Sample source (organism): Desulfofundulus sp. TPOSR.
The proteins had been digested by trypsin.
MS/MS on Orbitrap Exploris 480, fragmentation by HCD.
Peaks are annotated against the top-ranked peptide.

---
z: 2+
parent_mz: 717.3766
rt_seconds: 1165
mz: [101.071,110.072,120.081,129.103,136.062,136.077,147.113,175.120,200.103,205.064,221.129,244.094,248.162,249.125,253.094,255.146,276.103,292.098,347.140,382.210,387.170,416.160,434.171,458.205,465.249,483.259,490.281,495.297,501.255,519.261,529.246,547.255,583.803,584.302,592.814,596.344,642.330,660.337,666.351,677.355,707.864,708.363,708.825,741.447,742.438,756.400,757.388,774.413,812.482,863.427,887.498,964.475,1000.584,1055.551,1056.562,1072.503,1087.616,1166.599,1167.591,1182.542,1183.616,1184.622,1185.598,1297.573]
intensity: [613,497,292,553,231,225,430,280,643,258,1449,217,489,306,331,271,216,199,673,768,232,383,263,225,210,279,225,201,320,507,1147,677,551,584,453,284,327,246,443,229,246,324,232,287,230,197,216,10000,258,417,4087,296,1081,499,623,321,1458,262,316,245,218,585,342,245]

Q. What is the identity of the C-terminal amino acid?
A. Arginine, symbol R.

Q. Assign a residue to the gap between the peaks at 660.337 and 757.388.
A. That is a gap of 97.051, so it matches proline (P) (residue mass 97.053).

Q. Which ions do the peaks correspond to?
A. 175.120 y1 | 200.103 b3 | 205.064 internal GM[+15.9949] | 276.103 internal AGM[+15.9949] | 292.098 internal GM[+15.9949]S | 347.140 b4 | 416.160 b5-H2O | 434.171 b5 | 483.259 b6-CH4SO | 519.261 a6 | 529.246 b6-H2O | 547.255 b6 | 596.344 b7-CH4SO | 642.330 b7-H2O | 660.337 b7 | 677.355 y7 | 708.363 prec-H2O++ | 756.400 y8-H2O | 757.388 b8 | 774.413 y8 | 887.498 y9 | 1000.584 y10 | 1087.616 y11

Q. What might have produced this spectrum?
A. AAGM[+15.9949]SIIPTTTGAAR
Chance of being right: 0.99

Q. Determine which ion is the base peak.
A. mz=774.413; ion=y8; description=the last 8 residues (PTTTGAAR), charge 1+

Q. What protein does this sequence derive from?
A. Glyceraldehyde-3-phosphate dehydrogenase (SAMN02745219_00590, A0A1M6C463, Desulfofundulus thermosubterraneus), residues 208 to 222.